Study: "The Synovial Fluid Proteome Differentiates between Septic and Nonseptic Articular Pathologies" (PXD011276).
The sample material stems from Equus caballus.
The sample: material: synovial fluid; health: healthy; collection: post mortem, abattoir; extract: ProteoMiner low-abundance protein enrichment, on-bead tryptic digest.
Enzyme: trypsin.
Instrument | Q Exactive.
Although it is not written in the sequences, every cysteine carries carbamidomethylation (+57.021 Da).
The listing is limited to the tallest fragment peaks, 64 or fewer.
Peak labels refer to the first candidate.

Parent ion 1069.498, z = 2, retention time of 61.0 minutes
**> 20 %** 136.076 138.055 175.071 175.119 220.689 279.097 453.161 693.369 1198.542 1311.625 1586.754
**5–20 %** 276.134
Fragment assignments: 175.12 y_1 +R | 693.37 y_6 | 1198.54 y_10 | 1311.63 y_11 +L | 1586.75 y_13 +FQ | 175.07 b_2 +SS | 453.16 b_4 +YD | 276.13 int(FQ) | 279.10 int(YD) | 136.08 imm. Y
Putative peptide: SSYDVFQLEFNDGAYNIR
How sure: probable, 90%
Modified residues: none; Calculated monoisotopic mass: 2136.9752 Da; Intensity explained: 82%; Bonds covered: 7 of 17; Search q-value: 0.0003; Protein match: Fascin (FSCN1, A0A3Q2LLZ6); Organism: Equus caballus; Observed mass: 2136.981 Da; Order taken from the database: Y3-D4, F6-Q7, E9-D12, G13-I17